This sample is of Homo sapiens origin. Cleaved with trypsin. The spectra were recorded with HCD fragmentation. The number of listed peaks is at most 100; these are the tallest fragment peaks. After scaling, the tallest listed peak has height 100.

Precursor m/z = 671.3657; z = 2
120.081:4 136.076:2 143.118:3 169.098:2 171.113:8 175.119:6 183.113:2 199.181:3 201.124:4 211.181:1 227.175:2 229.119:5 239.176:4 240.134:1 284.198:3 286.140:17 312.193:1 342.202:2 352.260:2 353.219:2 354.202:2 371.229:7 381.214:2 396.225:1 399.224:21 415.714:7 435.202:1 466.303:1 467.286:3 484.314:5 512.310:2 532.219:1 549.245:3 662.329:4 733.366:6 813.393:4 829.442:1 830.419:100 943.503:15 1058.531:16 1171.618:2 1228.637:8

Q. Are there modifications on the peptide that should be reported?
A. Yes. The peptide carries the following: deamidation on Q11.

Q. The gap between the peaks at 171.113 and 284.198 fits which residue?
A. The match is leucine or isoleucine (L/I): gap 113.085, residue mass 113.084.

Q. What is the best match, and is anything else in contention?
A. IGLDLPALNMQ[+0.9840]R
Confidence: firm

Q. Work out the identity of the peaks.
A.
830.419,y7
399.224,b4
286.140,int. GLD
1058.531,y9
943.503,y8
1228.637,y11
171.113,b2
371.229,a4
415.714,y7++
175.119,y1
733.366,y6
229.119,int. LD
484.314,a5
813.393,y7-NH3
662.329,y5
201.124,int. LD-CO
143.118,a2
549.245,y4
284.198,b3
342.202,int. LDL
169.098,int. PA
1171.618,y10
512.310,b5
381.214,b4-H2O
435.202,y3
532.219,y4-NH3
396.225,int. PALN

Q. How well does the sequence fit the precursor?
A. Error in ppm: +3.4 (calculated m/z 671.3634).